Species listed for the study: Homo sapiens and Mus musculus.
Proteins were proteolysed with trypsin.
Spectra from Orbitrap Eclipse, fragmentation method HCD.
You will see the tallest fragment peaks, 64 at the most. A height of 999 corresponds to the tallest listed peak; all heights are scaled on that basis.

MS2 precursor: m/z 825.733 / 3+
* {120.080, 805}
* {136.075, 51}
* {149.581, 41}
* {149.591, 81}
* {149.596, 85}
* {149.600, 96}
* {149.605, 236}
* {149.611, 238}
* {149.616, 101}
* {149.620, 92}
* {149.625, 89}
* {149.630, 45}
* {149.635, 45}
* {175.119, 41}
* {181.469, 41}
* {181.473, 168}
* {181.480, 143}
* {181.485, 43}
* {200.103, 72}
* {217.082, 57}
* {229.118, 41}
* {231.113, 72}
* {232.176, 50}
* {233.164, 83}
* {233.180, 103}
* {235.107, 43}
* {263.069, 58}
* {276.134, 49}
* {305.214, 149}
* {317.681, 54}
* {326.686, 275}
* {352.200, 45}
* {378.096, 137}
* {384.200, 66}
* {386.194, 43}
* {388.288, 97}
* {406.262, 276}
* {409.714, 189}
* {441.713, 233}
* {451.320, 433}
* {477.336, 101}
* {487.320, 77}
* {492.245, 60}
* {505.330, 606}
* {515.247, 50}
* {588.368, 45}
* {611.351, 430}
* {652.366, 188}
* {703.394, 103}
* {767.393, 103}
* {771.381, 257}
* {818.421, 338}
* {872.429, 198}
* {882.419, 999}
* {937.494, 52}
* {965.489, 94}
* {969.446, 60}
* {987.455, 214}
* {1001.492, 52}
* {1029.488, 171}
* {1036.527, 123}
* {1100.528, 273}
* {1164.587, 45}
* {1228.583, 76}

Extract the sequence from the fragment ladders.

Neutral mass 2474.177 Da (precursor m/z 825.733, 3+).

y-ion series, C-terminus onward, starting at 19.018 (water plus a proton):
y1 451.320: +432.302 = K(+304.21)
y2 611.351: +160.031 = C(+57.02)
y3 771.381: +160.030 = C(+57.02)
y4 872.429: +101.048 = T
y5 987.455: +115.026 = D
From the final y ion to the whole peptide (MH+): 1487.73 = an unassigned stretch

b series, N-terminal residue first, counted from a proton (1.007):
b1 406.262: +405.255 = T with the terminal +304.21
b2 505.330: +99.068 = V
b3 652.366: +147.036 = M(+15.99)
b4 767.393: +115.027 = D
b5 882.419: +115.026 = D
b6 1029.488: +147.069 = F
b7 1100.528: +71.040 = A
b8 1228.583: +128.055 = Q

The complement of y 987.455 lies 260.15 from b 1228.583: possibly F + L/I

Together the steps give [+304.2071]-TVM[+15.9949]DDFAQ[gap 260.15]DTC[+57.0215]C[+57.0215]K[+304.2071], with each open stretch written as its mass.

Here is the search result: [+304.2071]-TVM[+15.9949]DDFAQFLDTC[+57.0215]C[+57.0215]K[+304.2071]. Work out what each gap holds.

The gap of 260.15 is FL, calculated 260.152.
Its calculated mass is 2474.178 Da, and the precursor gives 2474.177.

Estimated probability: 0.99
Marked peaks: {"451.320": "y1 +K[+304.2071]", "611.351": "y2 +C[+57.0215]", "771.381": "y3 +C[+57.0215]", "386.194": "y3(2+)", "872.429": "y4 +T", "987.455": "y5 +D", "406.262": "b1 +[+304.2071]-T", "505.330": "b2 +V", "652.366": "b3 +M[+15.9949]", "767.393": "b4 +D", "882.419": "b5 +D", "1029.488": "b6 +F", "1100.528": "b7 +A", "1228.583": "b8 +Q", "969.446": "y5-H2O", "487.320": "b2-H2O", "588.368": "b3-CH4SO", "703.394": "b4-CH4SO", "818.421": "b5-CH4SO", "965.489": "b6-CH4SO", "1036.527": "b7-CH4SO", "1164.587": "b8-CH4SO", "477.336": "a2", "1001.492": "a6", "200.103": "internal AQ", "217.082": "internal DT", "229.118": "internal LD", "263.069": "internal M[+15.9949]D", "276.134": "internal QF", "378.096": "internal M[+15.9949]DD", "120.080": "imm F", "305.214": "whole tag"}